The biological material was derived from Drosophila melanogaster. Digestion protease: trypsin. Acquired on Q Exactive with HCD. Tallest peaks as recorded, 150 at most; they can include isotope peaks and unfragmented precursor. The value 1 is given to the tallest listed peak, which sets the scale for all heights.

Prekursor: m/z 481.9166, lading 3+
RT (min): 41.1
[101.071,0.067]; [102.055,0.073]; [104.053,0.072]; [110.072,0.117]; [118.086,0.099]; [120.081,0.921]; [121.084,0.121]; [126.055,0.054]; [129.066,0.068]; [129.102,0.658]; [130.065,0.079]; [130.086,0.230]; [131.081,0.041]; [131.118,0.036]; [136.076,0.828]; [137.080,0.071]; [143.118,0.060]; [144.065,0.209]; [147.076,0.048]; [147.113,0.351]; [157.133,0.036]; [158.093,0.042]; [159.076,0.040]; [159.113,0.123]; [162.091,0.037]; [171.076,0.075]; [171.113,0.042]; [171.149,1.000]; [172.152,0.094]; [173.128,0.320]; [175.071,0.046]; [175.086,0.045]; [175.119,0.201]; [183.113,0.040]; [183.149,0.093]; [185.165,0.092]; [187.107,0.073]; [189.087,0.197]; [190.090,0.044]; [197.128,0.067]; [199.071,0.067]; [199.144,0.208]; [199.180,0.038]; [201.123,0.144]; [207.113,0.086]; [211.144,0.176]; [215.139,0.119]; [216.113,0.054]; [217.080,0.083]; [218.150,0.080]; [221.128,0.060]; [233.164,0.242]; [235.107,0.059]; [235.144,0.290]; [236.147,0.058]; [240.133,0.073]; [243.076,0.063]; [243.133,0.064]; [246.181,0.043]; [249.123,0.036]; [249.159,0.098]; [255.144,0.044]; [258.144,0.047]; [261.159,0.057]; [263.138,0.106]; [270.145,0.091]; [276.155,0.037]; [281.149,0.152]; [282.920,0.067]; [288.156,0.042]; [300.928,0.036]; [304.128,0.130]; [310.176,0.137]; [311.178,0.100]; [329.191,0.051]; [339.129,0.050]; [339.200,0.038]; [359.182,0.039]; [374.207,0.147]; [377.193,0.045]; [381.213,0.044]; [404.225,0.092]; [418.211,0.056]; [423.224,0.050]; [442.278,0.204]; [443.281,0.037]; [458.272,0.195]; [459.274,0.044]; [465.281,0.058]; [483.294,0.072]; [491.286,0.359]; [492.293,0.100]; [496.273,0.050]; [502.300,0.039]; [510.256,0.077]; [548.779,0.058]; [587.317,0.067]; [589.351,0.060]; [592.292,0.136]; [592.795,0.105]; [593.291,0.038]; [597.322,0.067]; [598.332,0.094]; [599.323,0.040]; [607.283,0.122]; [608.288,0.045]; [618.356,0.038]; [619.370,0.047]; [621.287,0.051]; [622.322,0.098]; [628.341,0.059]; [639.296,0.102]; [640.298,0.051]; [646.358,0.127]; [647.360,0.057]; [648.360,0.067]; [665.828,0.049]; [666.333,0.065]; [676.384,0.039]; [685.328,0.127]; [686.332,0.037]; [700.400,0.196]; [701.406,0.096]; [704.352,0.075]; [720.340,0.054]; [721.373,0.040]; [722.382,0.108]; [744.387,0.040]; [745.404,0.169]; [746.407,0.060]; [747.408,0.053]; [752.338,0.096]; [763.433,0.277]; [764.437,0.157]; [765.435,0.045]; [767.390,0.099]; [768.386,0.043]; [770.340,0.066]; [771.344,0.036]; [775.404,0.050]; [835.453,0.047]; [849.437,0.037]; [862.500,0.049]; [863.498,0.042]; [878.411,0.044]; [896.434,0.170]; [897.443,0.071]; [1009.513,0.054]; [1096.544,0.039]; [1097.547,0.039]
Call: IFSSIEKEEYAK (prob. 0.99)
Chemical formula: C66H102N14O22; Bonds covered: 11 of 11; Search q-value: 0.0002; Source protein: FACT complex subunit Ssrp1 (Ssrp, Q05344); Location: 402-413; Measured neutral mass: 1442.728 Da; Specificity: one end was not made by the enzyme
Ion assignments:
| m/z | ion |
|---|---|
| 102.055 | imm E |
| 120.081 | imm F |
| 121.084 | imm F iso1 |
| 129.102 | y1-H2O+ |
| 130.086 | y1-NH3+ |
| 136.076 | imm Y |
| 137.080 | imm Y iso1 |
| 147.113 | y1+ |
| 201.123 | y2-NH3+ |
| 218.150 | y2+ |
| 233.164 | a2+ |
| 261.159 | b2+ |
| 270.145 | internal-SSI-H2O |
| 288.156 | internal-SSI |
| 381.213 | y3+ |
| 510.256 | y4+ |
| 548.779 | y9++ |
| 592.292 | y10++ |
| 592.795 | y10++ iso1 |
| 593.291 | y10++ iso2 |
| 621.287 | y5-H2O+ |
| 639.296 | y5+ |
| 640.298 | y5+ iso1 |
| 665.828 | y11++ |
| 666.333 | y11++ iso1 |
| 767.390 | y6+ |
| 896.434 | y7+ |
| 897.443 | y7+ iso1 |
| 1009.513 | y8+ |
| 1096.544 | y9+ |
| 1097.547 | y9+ iso1 |